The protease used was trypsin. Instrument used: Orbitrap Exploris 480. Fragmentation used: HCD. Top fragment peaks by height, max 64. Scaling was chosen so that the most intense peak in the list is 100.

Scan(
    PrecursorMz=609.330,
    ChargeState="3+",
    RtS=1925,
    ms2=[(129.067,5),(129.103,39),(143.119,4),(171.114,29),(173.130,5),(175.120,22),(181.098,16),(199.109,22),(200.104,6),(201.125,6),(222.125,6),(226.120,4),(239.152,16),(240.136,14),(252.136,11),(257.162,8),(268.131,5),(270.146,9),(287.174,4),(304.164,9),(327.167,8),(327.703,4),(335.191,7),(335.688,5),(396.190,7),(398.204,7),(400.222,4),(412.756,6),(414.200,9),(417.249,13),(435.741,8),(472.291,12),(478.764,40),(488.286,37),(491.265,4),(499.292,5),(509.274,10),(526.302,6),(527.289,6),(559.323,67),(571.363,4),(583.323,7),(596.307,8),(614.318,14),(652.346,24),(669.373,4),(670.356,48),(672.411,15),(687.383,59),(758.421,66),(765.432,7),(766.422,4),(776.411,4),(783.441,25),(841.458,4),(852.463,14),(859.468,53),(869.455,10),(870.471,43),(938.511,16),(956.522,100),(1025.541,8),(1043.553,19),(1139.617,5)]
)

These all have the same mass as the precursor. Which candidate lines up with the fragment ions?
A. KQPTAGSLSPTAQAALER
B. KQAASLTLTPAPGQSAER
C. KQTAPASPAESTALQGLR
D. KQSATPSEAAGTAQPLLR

Which one? A, KQPTAGSLSPTAQAALER. A count of matched b and y ions gives 19 for A, 4 for B, 4 for C and 3 for D.

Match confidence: near certain, 99%
Fragment annotation: 175.120: y1 +R; 304.164: y2 +E; 417.249: y3 +L; 488.286: y4 +A; 559.323: y5 +A; 687.383: y6 +Q; 758.421: y7 +A; 859.468: y8 +T; 956.522: y9 +P; 478.764: y9^2; 1043.553: y10 +S; 257.162: b2 +KQ; 526.302: b5 +PTA; 583.323: b6 +G; 670.356: b7 +S; 783.441: b8 +L; 870.471: b9 +S; 435.741: b9^2; 1139.617: b12 +PTA; 400.222: y3-NH3; 669.373: y6-H2O; 335.191: y6-H2O^2; 841.458: y8-H2O; 938.511: y9-H2O; 1025.541: y10-H2O; 776.411: y16-H2O^2; 239.152: b2-H2O; 240.136: b2-NH3; 509.274: b5-NH3; 652.346: b7-H2O; 327.167: b7-NH3^2; 765.432: b8-H2O; 852.463: b9-H2O; 129.067: internal-AG; 171.114: internal-PT-CO; 173.130: internal-SL-CO; 181.098: internal-PT-H2O; 199.109: internal-PT; 200.104: internal-AQ; 201.125: internal-SL; 226.120: internal-QP; 252.136: internal-PTA-H2O; 270.146: internal-PTA; 398.204: internal-QPTA; 414.200: internal-PTAGS; 527.289: internal-PTAGSL